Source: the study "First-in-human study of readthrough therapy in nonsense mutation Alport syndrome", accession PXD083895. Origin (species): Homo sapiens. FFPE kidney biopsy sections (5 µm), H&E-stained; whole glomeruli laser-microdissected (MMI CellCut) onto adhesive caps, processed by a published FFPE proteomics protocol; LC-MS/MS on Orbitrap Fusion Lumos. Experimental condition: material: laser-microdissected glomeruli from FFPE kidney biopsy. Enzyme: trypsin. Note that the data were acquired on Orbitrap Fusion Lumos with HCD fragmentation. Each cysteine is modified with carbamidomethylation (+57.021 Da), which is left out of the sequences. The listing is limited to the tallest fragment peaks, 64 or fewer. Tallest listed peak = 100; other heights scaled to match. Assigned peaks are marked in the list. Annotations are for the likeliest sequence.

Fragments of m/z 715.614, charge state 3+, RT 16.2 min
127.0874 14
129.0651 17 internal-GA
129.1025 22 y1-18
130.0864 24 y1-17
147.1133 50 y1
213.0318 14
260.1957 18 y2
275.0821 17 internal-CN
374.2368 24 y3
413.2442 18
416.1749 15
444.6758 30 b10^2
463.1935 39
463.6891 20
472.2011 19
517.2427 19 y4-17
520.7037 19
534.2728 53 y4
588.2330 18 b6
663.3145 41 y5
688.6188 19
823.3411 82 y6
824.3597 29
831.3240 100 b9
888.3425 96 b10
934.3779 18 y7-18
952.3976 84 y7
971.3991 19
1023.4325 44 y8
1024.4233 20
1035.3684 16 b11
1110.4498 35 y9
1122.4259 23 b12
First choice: GSDRDGGADGM[+15.9949]SAECECNIK
Conf.: very high, 99%
Modifications: oxidation on M11
Calculated mass: 2143.8205 Da
Backbone bonds with an ion: 12 of 19
From protein: Desmoglein-1 (DSG1, Q02413)
Species: Homo sapiens
Measured neutral mass: 2143.820 Da
Order not fixed by the main ion series: G1-G6, G7-D9